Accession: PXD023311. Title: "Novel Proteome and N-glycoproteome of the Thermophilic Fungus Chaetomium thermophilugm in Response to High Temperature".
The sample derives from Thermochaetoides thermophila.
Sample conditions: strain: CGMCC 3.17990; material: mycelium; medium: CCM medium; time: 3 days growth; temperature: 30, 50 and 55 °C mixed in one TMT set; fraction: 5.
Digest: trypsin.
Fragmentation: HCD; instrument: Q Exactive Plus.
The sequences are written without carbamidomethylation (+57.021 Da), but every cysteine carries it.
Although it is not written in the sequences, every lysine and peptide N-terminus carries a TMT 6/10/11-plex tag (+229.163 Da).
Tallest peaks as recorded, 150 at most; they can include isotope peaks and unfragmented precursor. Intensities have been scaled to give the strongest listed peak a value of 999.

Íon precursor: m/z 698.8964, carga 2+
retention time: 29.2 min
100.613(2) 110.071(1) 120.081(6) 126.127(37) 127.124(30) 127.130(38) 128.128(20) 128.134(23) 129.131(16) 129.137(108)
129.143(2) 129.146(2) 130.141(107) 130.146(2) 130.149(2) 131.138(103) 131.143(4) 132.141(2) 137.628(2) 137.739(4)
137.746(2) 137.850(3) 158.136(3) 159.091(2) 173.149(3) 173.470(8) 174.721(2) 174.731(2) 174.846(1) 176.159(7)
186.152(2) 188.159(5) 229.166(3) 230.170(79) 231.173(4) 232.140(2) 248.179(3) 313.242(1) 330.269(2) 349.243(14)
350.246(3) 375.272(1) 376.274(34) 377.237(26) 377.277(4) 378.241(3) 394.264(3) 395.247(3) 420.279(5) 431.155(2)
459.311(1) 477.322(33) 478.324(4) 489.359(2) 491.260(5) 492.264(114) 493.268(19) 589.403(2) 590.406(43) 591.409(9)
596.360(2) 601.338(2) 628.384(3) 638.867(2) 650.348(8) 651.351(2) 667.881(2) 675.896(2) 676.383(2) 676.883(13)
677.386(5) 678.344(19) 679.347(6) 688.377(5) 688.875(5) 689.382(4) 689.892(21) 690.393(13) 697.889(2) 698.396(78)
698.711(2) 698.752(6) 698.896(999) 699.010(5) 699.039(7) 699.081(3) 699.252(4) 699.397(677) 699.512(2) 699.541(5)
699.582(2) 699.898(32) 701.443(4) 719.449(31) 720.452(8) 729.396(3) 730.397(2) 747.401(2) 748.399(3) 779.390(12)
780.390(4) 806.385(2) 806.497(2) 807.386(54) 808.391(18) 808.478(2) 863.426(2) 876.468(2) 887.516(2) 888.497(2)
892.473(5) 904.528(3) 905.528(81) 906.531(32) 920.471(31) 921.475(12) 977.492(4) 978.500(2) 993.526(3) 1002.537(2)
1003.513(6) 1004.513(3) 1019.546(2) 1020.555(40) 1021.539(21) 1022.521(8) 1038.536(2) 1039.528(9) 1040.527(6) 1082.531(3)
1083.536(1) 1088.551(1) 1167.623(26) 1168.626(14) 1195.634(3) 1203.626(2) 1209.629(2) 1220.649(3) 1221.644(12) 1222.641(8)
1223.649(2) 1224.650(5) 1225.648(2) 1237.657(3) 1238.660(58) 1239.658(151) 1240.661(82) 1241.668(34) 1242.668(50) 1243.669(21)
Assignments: 376.274 (y1), 477.322 (y2), 590.406 (y3), 719.449 (y4), 905.528 (y5), 1020.555 (y6), 377.237 (b1), 492.264 (b2), 678.344 (b3), 807.386 (b4), 920.471 (b5), 459.311 (y2-H2O), 701.443 (y4-H2O), 887.516 (y5-H2O), 888.497 (y5-NH3), 1002.537 (y6-H2O), 1003.513 (b6-H2O), 349.243 (a1), 650.348 (a3), 779.390 (a4), 892.473 (a5), 689.892 (precursor-H2O^2), 698.896 (precursor^2), 431.155 (internal DWE), 120.081 (immonium F), 159.091 (immonium W), 230.170 (whole tag), 126.127 (reporter ion), 127.124 (reporter ion), 127.130 (reporter ion), 128.128 (reporter ion), 128.134 (reporter ion), 129.131 (reporter ion), 129.137 (reporter ion), 129.143 (reporter ion), 129.146 (reporter ion), 130.141 (reporter ion), 130.146 (reporter ion), 131.138 (reporter ion), 131.143 (reporter ion), 132.141 (reporter ion+i), 231.173 (whole tag+i), 350.246 (a1+i), 377.277 (y1+i), 378.241 (b1+i), 478.324 (y2+i), 493.268 (b2+i), 591.409 (y3+i), 651.351 (a3+i), 679.347 (b3+i), 690.393 (precursor-H2O^2+i), 720.452 (y4+i), 780.390 (a4+i), 808.391 (b4+i), 906.531 (y5+i), 921.475 (b5+i), 1004.513 (b6-H2O+i)
Top candidate: FDWELTK (almost certain)
Mods: only the fixed ones
Elemental formula: C61[13C]8H103N11[15N]2O17
Error: -1.5 ppm
Matched intensity: 60%
Taxon: Chaetomium thermophilum
Order not fixed by the main ion series: none